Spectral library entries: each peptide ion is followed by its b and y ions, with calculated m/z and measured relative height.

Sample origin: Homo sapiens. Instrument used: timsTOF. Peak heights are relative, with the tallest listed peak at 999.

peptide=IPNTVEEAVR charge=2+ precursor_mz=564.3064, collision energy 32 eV
325.187 373 b3
345.224 219 y3
474.267 999 y4
525.303 149 b5
603.310 635 y5
702.378 360 y6
783.388 369 b7
803.426 579 y7
854.425 229 b8
917.469 966 y8
1014.521 177 y9

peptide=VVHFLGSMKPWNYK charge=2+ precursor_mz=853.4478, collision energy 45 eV
310.176 878 y2
336.203 939 b3
424.219 999 y3
483.271 620 b4
596.355 484 b5
653.377 787 b6
707.351 469 y5
740.409 681 b7
1110.540 651 y9
1223.624 787 y10

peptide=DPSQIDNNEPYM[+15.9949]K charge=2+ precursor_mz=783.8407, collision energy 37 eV
294.148 303 y2
300.119 150 b3
428.178 381 b4
457.212 425 y3
541.262 256 b5
554.264 999 y4
656.289 275 b6
683.307 334 y5
770.332 165 b7
797.350 142 y6
884.374 228 b8
911.393 102 y7
1013.417 330 b9
1026.420 153 y8
1139.504 751 y9
1354.594 260 y11

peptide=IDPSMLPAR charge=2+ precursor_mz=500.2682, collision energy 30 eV
229.118 274 b2
326.171 202 b3
456.293 999 y4
587.333 40 y5
657.328 159 b6
674.365 156 y6
771.418 274 y7
886.445 103 y8

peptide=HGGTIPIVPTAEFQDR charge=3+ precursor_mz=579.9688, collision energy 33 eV
353.157 683 b4
418.204 302 y3
466.241 999 b5
482.230 313 y8++
563.294 852 b6
565.273 489 y4
676.378 686 b7
694.315 830 y5
765.353 309 y6
775.446 216 b8
866.400 291 y7
963.453 266 y8
1062.521 36 y9

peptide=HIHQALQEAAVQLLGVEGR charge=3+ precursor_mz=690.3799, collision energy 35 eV
294.156 541 b5++
361.183 210 y3
414.727 999 b7++
460.251 290 y4
479.249 848 b8++
514.767 676 b9++
516.268 348 b4
517.273 672 y5
550.286 260 b10++
587.305 319 b5
599.820 768 b11++
630.357 38 y6
663.849 281 b12++
700.389 243 b6
720.391 248 b13++
743.441 290 y7
828.448 88 b7
871.500 176 y8
957.490 239 b8
970.568 243 y9
1028.527 248 b9
1041.605 84 y10
1099.564 319 b10
1112.642 285 y11
1198.633 97 b11
1369.743 101 y13

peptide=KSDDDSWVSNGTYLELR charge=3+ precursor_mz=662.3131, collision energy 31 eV
397.724 103 y6++
417.246 999 y3
417.667 762 b7++
446.188 896 b4
530.330 814 y4
648.247 484 b6
669.346 876 y11++
693.393 587 y5
770.376 340 y13++
794.441 278 y6
834.326 639 b7
851.462 484 y7
885.402 93 y15++
933.395 247 b8
1020.427 741 b9